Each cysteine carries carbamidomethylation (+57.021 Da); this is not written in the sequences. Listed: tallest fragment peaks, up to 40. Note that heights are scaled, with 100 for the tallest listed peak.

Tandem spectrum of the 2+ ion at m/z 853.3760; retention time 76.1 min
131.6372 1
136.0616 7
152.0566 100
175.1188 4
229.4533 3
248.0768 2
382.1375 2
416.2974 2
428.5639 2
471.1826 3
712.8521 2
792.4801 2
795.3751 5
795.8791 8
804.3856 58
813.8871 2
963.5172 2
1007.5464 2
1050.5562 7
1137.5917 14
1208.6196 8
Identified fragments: nothing assigned
Hits: no confident match

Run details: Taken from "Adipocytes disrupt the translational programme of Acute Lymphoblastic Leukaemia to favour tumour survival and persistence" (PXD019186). The sample was prepared from Homo sapiens. The sample: strain: Nalm-6; material: leukaemia cells isolated from co-culture; health: acute lymphoblastic leukaemia; medium: RPMI 1640 with 10% FBS; extract: phosphopeptides (TiO2 enrichment). The protease here was trypsin. The instrument used was Q Exactive.